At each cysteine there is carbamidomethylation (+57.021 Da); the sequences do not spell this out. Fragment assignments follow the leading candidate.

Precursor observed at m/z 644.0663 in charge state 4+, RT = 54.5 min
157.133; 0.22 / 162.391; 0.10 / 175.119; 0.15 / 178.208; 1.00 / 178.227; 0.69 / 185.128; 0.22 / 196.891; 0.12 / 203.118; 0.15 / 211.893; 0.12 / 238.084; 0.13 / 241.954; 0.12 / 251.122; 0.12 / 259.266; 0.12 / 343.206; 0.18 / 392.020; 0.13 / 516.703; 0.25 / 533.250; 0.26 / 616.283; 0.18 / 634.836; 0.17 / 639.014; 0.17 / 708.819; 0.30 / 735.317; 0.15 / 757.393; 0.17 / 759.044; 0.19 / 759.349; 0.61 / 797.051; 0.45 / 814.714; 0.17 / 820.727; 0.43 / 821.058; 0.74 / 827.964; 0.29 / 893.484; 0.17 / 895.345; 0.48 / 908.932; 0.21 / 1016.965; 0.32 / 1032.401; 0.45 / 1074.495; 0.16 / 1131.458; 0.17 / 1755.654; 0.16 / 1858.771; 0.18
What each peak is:
175.119: y1 +R
533.250: y4 +GWD
735.317: y6 +SD
895.345: y7 +C
1032.401: y8 +H
516.703: y8++
1131.458: y9 +V
708.819: y12++ +SVV
759.349: y13++ +T
908.932: y15++ +GK(+114.04)
1016.965: y17++ +ES
797.051: y20+++ +DKI
820.727: y21+++ +A
185.128: b2 +IA
157.133: a2
821.058: y21+++ M+1
Assignment: IADKIESGK(+114.04)TSVVVHCSDGWDR, probability 0.98
Elemental formula: C108H173N33O38S | Precursor error: +0.8 ppm | Share of listed intensity explained: 52% | Backbone bonds with an ion: 12 of 21 | Taxon: Homo sapiens

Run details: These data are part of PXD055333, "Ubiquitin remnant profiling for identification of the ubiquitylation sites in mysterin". The biological source of the sample is Homo sapiens. Conditions of this sample: strain: HEK293T; material: cells; genotype: mysterin RING finger mutant (H4014N) overexpression; extract: K-ε-GG ubiquitin remnant peptide enrichment. Digested with trypsin. Data were collected with HCD fragmentation on Orbitrap Fusion Lumos.